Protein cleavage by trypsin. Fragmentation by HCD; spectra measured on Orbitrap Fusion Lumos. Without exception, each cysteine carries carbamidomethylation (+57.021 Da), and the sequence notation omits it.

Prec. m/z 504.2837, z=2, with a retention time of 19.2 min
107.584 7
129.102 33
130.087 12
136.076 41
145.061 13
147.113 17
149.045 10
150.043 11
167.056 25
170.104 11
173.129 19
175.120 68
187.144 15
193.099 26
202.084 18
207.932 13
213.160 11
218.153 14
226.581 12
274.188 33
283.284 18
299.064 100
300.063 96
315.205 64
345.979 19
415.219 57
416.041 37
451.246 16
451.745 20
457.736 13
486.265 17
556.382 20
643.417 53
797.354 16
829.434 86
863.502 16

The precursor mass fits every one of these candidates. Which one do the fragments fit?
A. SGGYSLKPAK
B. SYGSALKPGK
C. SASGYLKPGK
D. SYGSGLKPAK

A, which is SGGYSLKPAK. Counting the matched b and y ions gives 8 for A, 1 for B, 1 for C and 4 for D.

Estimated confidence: confident
Peak labels: {"y1 +K": 147.113, "y2 +A": 218.153, "y3 +P": 315.205, "y5 +LK": 556.382, "y6 +S": 643.417, "y8 +GY": 863.502, "b2 +SG": 145.061, "b3 +G": 202.084, "y1-H2O": 129.102, "y1-NH3": 130.087, "imm(Y)": 136.076}